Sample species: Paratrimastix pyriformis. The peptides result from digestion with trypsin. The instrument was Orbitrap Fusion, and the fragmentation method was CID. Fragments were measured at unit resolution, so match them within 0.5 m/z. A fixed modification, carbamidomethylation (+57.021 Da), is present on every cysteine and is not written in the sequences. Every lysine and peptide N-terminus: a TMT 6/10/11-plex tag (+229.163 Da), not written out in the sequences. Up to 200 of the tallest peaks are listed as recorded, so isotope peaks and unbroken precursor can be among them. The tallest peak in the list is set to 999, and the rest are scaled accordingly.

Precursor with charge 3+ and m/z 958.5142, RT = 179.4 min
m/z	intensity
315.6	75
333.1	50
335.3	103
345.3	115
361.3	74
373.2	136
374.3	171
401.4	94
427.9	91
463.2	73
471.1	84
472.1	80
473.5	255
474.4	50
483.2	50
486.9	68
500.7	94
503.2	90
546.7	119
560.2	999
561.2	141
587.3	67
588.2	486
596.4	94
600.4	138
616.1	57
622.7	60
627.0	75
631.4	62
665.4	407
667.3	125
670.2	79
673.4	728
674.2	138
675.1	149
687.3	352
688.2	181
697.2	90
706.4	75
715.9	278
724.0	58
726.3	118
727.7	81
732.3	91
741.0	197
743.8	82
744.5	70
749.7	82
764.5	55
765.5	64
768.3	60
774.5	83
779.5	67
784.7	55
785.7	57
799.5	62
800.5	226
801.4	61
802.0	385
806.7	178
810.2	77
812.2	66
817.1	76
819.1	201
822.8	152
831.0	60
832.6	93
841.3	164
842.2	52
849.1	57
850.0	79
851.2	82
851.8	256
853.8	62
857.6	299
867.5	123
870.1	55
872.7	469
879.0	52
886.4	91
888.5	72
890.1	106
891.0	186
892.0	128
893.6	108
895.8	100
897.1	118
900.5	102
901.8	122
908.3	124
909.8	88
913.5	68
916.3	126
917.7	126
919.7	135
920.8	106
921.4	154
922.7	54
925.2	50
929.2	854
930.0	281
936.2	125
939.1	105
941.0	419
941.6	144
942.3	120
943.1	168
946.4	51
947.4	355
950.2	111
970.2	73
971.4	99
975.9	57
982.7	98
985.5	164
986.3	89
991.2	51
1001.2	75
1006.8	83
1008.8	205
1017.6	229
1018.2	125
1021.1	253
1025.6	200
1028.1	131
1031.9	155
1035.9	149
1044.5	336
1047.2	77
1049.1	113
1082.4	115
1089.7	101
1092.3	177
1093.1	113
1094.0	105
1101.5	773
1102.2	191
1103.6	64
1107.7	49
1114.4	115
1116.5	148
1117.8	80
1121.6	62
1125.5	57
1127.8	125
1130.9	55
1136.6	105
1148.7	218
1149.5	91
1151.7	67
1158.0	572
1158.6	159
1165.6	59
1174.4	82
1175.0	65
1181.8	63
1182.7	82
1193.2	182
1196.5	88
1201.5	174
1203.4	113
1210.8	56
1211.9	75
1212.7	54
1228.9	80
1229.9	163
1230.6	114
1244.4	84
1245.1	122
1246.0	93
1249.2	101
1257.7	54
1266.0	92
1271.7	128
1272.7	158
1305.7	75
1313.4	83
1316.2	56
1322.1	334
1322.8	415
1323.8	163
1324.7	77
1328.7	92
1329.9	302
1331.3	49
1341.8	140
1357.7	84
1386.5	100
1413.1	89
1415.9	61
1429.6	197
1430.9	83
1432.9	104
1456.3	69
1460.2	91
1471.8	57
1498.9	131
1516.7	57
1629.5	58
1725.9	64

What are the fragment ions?
y3 +LGR at 345.3, y4 +Q at 473.5, y5 +S at 560.2, y6 +L at 673.4, y9 +CAI at 1017.6, y12 +LNL at 1357.7, y15(2+) +GTS at 802.0, b3 +LEQ at 600.4, b4 +S at 687.3, b5 +L at 800.5, b10 at 1271.7, b11 +G at 1328.7, b13 +TS at 1516.7, b15(2+) +LN at 872.7, b16(2+) +L at 929.2, b18(2+) +CA at 1044.5, b19(2+) +I at 1101.5, b20(2+) +L at 1158.0, b23(2+) +SQL at 1322.1, b9-18 at 1182.7, b15-18 at 1725.9, y8 or b6 at 857.6, b21(2+) or y23(2+) at 1201.5, y4+i at 474.4, y5+i at 561.2, y6+i at 674.2, b4+i at 688.2, b5+i at 801.4

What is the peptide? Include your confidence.
LEQSLGIDDAGTSLNLCAILSQLGR
Probability: 99%

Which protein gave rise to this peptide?
Uncharacterized protein (PAPYR_1179, A0ABQ8UW89), residues 130 to 154.

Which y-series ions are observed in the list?
y3, y4, y5, y6, y9, y12 and y15.

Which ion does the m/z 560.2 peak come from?
The ion y5 accounts for m/z 560.2: the last 5 residues (SQLGR), charge 1+.